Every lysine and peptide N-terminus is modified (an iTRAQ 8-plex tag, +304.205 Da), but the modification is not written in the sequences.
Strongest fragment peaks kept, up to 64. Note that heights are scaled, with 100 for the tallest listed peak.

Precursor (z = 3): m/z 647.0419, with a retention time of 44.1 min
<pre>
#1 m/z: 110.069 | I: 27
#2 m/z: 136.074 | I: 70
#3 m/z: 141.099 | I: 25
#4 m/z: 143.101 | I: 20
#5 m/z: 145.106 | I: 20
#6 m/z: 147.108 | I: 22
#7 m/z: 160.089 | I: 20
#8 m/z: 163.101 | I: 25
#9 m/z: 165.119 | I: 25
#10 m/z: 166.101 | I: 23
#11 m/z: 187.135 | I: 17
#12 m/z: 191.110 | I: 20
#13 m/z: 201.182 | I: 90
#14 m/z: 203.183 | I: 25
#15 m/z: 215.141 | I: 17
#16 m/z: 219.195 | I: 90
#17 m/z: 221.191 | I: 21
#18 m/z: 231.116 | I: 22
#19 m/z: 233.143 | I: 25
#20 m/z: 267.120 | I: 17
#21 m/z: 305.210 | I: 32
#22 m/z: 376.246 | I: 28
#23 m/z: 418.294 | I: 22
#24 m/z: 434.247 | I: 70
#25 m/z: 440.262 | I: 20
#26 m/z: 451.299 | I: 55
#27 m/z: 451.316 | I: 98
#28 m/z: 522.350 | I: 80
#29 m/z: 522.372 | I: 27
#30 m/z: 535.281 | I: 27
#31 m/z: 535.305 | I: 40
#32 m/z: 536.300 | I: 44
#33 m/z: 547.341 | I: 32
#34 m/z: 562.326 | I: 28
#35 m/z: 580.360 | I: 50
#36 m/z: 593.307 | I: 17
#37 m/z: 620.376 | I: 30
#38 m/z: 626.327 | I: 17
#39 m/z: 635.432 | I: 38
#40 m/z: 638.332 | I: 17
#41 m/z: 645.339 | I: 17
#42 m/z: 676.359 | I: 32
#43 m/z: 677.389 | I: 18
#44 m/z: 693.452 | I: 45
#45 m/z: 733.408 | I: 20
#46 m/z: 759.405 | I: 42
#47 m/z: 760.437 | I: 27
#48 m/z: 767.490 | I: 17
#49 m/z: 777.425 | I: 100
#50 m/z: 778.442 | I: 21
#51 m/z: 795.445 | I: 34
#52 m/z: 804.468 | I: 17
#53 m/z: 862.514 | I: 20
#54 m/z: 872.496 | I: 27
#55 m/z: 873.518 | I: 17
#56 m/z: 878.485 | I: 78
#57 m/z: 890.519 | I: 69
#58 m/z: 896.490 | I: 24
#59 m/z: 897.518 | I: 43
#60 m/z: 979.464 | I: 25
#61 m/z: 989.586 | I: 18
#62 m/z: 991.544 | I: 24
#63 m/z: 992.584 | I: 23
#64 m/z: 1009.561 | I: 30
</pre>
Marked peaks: 451.316: y1 +K; 580.360: y2 +E; 693.452: y3 +L; 434.247: b1 +E; 547.341: b2 +L; 777.425: b4 +ET; 890.519: b5 +I; 989.586: b6 +V; 804.468: y4-NH3; 759.405: b4-H2O; 872.496: b5-H2O; 862.514: a5
Top candidate: ELETIVEQLEK [almost certain, 99%]
Chemical formula: C72[13C]14H147N19[15N]2O28; Mass error: -5.0 ppm; Intensity explained: 27%; Organism: Thermococcus eurythermalis; Precursor neutral mass: 1938.104 Da; Residues whose order the peaks leave open: E3-T4, E7-Q8

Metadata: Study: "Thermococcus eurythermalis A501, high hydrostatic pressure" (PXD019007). Source species: Thermococcus eurythermalis. Peptides were produced with trypsin as the protease. The mass spectrometer used for acquisition was TripleTOF 5600.